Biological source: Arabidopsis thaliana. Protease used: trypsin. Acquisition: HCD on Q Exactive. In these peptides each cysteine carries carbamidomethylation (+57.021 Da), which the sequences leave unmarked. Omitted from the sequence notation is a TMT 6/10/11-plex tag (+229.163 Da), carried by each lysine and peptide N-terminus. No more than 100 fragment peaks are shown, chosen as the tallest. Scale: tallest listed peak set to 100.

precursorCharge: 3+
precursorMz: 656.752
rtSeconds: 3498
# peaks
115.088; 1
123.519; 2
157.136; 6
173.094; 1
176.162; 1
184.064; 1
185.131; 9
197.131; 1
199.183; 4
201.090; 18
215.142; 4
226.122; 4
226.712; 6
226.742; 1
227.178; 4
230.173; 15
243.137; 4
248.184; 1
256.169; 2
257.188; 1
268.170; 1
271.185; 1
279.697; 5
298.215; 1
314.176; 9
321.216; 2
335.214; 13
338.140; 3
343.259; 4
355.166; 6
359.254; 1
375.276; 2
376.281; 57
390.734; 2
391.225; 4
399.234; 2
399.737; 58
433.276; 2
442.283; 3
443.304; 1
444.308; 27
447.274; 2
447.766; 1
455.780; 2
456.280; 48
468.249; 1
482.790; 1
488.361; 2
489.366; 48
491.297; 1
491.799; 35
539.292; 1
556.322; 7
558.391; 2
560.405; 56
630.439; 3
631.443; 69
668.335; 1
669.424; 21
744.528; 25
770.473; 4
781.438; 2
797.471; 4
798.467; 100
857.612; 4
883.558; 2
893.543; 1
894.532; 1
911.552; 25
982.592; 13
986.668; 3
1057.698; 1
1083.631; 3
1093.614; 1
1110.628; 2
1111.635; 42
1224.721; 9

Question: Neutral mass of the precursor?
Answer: 1967.234 Da [(m/z − 1.00728) × 3].

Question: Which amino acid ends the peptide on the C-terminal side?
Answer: Lysine, written K.

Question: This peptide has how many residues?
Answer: It contains 14 residues.

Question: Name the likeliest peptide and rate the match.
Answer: LTPQELAELIAAIK, probability 0.99

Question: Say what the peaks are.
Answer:
157.136  internal-LA-CO
173.094  internal-AE-CO
185.131  internal-LA
199.183  internal-LI-CO
201.090  internal-AE
215.142  internal-EL-CO
226.122  internal-PQ
227.178  internal-LI
230.173  whole tag
243.137  internal-EL
256.169  internal-IAA
298.215  internal-LIA
314.176  internal-ELA
343.259  b1
355.166  internal-PQE
359.254  y1-NH3
376.281  y1
444.308  b2
468.249  internal-PQEL
489.366  y2
539.292  internal-PQELA
560.405  y3
631.443  y4
668.335  internal-PQELAE
669.424  b4
744.528  y5
770.473  a5
781.438  b5-NH3
798.467  b5
857.612  y6
883.558  a6
893.543  b6-H2O
894.532  b6-NH3
911.552  b6
982.592  b7
1057.698  y8
1083.631  a8
1093.614  b8-H2O
1111.635  b8
1224.721  b9